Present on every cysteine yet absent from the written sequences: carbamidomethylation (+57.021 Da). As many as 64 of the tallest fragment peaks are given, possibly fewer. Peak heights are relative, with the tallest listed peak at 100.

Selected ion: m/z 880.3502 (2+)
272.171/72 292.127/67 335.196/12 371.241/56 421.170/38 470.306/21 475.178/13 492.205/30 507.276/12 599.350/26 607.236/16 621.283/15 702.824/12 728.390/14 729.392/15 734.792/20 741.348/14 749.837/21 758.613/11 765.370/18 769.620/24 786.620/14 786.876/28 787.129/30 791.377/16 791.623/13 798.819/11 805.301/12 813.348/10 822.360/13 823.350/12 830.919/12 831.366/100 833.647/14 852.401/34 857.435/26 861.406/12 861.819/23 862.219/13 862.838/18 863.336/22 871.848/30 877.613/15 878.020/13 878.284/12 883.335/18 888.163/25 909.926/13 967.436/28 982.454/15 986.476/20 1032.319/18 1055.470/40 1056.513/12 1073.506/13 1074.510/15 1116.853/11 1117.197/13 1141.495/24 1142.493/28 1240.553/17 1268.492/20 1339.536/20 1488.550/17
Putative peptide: YQEADS[+79.9663]EEEEVVPR
Conf.: confident
Monoisotopic mass: 1758.6986 Da
Mass error: -7.2 ppm
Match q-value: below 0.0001
Protein match: Phospholipid-transporting ATPase VA (ATP10A, O60312)
Location: 461-474
Protein's organism: Homo sapiens
Observed mass: 1758.686 Da
Annotation: y(2) 272.171, y(3) 371.241, y(4) 470.306, y(5) 599.350, y(6) 728.390, y(7) 857.435, y(8) 986.476, y(10) 1268.492, y(11) 1339.536, y(12)^2 734.792, y(13)^2 798.819, b(2) 292.127, b(3) 421.170, b(4) 492.205, b(5) 607.236, b(8) 1032.319, b(12) 1488.550, y(11)-H3PO4^2 621.283, y(13)-H3PO4^2 749.837, b(4)-NH3 475.178, b(7)-H3PO4 805.301, prec-H3PO4^2 831.366, prec-NH3^2 871.848

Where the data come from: Material from Homo sapiens was analysed. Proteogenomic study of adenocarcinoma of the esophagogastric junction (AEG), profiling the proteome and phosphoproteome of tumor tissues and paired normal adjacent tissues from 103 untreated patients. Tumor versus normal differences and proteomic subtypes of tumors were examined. Protein cleavage by trypsin. MS instrument: autoflex.